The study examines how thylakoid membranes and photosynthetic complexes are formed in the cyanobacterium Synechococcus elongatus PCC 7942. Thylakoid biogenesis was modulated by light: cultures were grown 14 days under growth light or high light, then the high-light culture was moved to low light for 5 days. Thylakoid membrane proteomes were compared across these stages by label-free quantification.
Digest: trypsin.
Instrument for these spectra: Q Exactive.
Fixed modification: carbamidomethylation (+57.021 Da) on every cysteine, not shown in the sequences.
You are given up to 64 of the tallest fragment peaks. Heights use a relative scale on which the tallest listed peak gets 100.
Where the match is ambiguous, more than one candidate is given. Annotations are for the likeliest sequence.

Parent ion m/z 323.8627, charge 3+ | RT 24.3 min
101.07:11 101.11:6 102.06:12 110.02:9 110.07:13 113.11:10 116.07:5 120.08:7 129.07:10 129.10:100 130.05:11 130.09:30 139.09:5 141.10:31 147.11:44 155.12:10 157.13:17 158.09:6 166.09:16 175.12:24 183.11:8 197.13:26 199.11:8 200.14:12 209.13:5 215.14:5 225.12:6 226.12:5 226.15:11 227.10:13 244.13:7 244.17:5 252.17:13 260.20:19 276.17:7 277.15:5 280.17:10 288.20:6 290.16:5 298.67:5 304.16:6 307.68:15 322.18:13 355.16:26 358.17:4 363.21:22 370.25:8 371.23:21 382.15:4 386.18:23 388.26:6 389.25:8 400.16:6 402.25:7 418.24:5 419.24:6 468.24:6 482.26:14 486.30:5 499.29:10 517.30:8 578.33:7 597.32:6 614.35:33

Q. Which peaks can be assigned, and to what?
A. imm. Q at 101.07, imm. K at 101.11, imm. E at 102.06, y1-H2O at 129.10, y1-NH3 at 130.09, y1 at 147.11, a2 at 200.14, y2 at 260.20, y5-H2O(2+) at 298.67, y5(2+) at 307.68, internal PEQ at 355.16, y6-NH3(2+) at 363.21, y3-H2O at 370.25, y3-NH3 at 371.23, y3 at 388.26, internal PEQL at 468.24, y4-H2O at 499.29, y4 at 517.30, y5-NH3 at 597.32, y5 at 614.35

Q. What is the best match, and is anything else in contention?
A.
1) NIKPEQLK: 99%

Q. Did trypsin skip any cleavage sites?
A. None were missed.

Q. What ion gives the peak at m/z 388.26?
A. The peak at m/z 388.26 comes from y3, that is, the last 3 residues (QLK), charge 1+.